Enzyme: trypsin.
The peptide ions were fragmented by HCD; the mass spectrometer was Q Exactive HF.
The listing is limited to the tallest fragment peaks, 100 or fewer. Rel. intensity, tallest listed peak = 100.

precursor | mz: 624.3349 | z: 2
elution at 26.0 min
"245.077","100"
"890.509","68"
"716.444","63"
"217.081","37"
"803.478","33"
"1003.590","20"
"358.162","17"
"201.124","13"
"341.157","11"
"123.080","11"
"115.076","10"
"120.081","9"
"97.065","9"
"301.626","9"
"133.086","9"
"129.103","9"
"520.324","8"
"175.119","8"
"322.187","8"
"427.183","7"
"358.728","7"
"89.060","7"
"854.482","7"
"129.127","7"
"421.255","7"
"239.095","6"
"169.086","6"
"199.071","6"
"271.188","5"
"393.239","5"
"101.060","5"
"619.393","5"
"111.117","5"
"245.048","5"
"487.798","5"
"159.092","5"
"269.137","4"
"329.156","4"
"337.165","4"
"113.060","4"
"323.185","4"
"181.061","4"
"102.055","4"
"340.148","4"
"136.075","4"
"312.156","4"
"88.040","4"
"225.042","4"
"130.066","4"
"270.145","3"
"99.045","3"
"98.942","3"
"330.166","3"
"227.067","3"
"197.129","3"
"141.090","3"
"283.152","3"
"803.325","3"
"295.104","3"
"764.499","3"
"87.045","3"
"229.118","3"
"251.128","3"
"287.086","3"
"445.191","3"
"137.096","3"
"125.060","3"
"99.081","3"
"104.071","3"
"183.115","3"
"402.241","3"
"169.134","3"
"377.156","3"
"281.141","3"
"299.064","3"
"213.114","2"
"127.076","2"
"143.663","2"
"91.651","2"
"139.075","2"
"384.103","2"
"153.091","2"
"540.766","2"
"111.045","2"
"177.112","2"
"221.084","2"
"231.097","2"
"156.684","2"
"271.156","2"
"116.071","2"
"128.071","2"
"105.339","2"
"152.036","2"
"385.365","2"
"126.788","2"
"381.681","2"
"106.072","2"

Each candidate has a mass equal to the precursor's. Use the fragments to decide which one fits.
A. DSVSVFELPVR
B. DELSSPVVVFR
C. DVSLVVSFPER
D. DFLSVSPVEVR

Pick B, DELSSPVVVFR. Matched fragment ions of the b and y series: 1 for A, 14 for B, 1 for C and 1 for D.

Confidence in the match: 0.99
Annotated peaks: 175.119 (y1) | 322.187 (y2) | 421.255 (y3) | 520.324 (y4) | 619.393 (y5) | 716.444 (y6) | 358.728 (y6++) | 803.478 (y7) | 402.241 (y7++) | 890.509 (y8) | 1003.590 (y9) | 245.077 (b2) | 358.162 (b3) | 445.191 (b4) | 393.239 (y7-H2O++) | 227.067 (b2-H2O) | 340.148 (b3-H2O) | 427.183 (b4-H2O) | 88.040 (a1) | 217.081 (a2) | 330.166 (a3) | 169.134 (int PV-CO) | 183.115 (int LS-H2O) | 197.129 (int PV) | 201.124 (int LS) | 102.055 (immonium E) | 120.081 (immonium F)